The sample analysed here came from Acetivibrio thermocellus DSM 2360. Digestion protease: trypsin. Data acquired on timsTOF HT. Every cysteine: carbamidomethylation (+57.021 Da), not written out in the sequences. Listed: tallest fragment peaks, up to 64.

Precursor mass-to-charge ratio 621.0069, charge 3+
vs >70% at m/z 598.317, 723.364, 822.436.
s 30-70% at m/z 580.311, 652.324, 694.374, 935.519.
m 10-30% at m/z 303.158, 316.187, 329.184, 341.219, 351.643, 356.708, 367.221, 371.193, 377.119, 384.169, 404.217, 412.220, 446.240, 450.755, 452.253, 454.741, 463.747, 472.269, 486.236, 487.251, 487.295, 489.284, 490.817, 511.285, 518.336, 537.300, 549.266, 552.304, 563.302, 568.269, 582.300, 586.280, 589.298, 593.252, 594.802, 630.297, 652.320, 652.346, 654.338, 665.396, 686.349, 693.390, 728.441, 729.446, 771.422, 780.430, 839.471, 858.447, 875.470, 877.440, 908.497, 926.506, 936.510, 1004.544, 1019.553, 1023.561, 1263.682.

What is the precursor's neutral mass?
Applying (m/z − 1.00728) × 3 yields 1859.999 Da.

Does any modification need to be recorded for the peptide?
No.

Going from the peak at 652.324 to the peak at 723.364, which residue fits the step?
Taking the difference yields 71.040, in agreement with alanine (A), residue mass 71.037.

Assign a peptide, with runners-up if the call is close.
QIVEQLQSLVADYNLK
Assignment confidence: 99%

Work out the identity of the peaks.
| m/z | ion |
|---|---|
| 537.300 | y4 |
| 652.324 | y5 +D |
| 723.364 | y6 +A |
| 822.436 | y7 +V |
| 935.519 | y8 +L |
| 1263.682 | y11 +LQS |
| 341.219 | b3 +QIV |
| 598.317 | b5 +EQ |
| 839.471 | b7 +LQ |
| 926.506 | b8 +S |
| 1004.544 | y9-H2O |
| 452.253 | b4-H2O |
| 580.311 | b5-H2O |
| 693.390 | b6-H2O |
| 694.374 | b6-NH3 |
| 908.497 | b8-H2O |
| 329.184 | int. LQS |
| 371.193 | int. EQL |

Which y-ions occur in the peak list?
y4, y5, y6, y7, y8 and y11.

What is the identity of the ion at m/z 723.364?
m/z 723.364 represents y6, namely the last 6 residues (ADYNLK), charge 1+.

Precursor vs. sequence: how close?
Referenced to the computed m/z of 621.0070, the error is -0.2 ppm.

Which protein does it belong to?
(2Fe-2S) ferredoxin domain-containing protein (Cthe_0425, A3DCI4), residues 18 to 33.